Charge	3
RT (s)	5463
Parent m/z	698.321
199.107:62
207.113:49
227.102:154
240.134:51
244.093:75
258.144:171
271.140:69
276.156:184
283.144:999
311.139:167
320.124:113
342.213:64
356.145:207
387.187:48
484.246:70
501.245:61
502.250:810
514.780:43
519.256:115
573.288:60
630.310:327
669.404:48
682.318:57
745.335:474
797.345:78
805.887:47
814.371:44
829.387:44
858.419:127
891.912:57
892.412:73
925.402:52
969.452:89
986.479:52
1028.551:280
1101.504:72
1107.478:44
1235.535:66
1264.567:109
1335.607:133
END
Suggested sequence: YFGDFKAYDQIDGAPEEK
ID confidence: high, 99%
Mods: none | Formula: C96H133N21O32 | Calculated mass: 2091.9426 Da | Matched intensity: 82% | Bonds covered: 12 of 17 | Protein: Elongation factor Tu (tuf1, Q5LMR5) | Residues: 35-52 | Taxon: Ruegeria pomeroyi | Order not shown by the fragments: Y1-F2, G3-D4, F5-K6, P15-E16, E17-K18
Peak annotations: 199.107 = internal-PE-CO, 227.102 = internal-PE, 244.093 = internal-DQ, 258.144 = y2-H2O+, 276.156 = y2+, 283.144 = a2+, 311.139 = b2+, 320.124 = internal-FGD, 356.145 = internal-PEE, 387.187 = y3-H2O+, 502.250 = y4+, 573.288 = y5+, 630.310 = y6+, 745.335 = y7+, 805.887 = y14++, 829.387 = b7+, 858.419 = y8+, 891.912 = y16++, 892.412 = y16++ isotope, 969.452 = y9-NH3+, 986.479 = y9+, 1101.504 = y10+, 1107.478 = b9+, 1235.535 = b10+, 1264.567 = y11+, 1335.607 = y12+

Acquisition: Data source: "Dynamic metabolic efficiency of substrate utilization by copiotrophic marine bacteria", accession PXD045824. Organisms in this study: Alteromonas macleodii and Ruegeria pomeroyi DSS-3. Sample conditions: strain: DSS-3; material: cells; medium: acetate. Peptides were generated by digestion with trypsin. MS/MS acquired on Orbitrap Fusion.